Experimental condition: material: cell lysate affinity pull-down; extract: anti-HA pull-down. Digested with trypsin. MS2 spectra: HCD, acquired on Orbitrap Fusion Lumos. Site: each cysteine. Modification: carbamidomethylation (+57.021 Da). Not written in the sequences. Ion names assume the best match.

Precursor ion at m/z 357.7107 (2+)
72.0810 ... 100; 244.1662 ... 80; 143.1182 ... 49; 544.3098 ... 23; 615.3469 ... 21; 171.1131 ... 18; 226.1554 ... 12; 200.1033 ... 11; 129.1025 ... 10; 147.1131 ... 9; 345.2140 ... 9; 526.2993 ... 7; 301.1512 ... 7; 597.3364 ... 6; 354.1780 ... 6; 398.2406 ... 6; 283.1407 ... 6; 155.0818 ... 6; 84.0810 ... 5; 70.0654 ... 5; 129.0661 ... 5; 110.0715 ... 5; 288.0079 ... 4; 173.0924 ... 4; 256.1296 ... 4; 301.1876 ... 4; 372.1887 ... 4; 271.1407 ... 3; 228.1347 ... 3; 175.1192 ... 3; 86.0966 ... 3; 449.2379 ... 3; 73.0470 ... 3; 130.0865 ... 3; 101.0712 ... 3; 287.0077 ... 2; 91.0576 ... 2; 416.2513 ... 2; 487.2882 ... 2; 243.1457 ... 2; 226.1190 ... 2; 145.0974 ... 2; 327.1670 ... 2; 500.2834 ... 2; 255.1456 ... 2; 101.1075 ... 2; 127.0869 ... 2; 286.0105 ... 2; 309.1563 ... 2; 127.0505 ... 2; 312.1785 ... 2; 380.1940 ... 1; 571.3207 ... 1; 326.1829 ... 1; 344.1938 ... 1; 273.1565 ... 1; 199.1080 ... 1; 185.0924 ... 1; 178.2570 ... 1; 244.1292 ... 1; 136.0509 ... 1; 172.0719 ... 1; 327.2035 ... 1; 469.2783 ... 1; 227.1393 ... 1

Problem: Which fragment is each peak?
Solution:
m/z 72.0810: immonium V
m/z 244.1662: y2
m/z 143.1182: a2
m/z 544.3098: y6
m/z 615.3469: y7
m/z 171.1131: b2
m/z 226.1554: y2-H2O
m/z 200.1033: int AGA
m/z 129.1025: y1-H2O
m/z 147.1131: y1
m/z 345.2140: y3
m/z 526.2993: y6-H2O
m/z 301.1512: int GAAT
m/z 597.3364: y7-H2O
m/z 398.2406: y4-H2O
m/z 155.0818: int AT-H2O
m/z 84.0810: immonium K-NH3
m/z 70.0654: immonium P
m/z 129.0661: int AG
m/z 173.0924: int AT
m/z 271.1407: int AGAA
m/z 228.1347: b3
m/z 130.0865: y1-NH3
m/z 101.0712: int AG-CO
m/z 416.2513: y4
m/z 487.2882: y5
m/z 226.1190: int AAT-H2O
m/z 145.0974: int AT-CO
m/z 101.1075: immonium K
m/z 199.1080: int TP
m/z 244.1292: int AAT
m/z 327.2035: y3-H2O
m/z 469.2783: y5-H2O
m/z 227.1393: y2-NH3

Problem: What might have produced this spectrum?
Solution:
1. VAGAATPK: near certain, 99%

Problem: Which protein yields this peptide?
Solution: Histone H1.3 (H1-3, P16402), residues 142 to 149.

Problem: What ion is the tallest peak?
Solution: Ion immonium V is the peak at m/z 72.0810: the immonium ion of valine.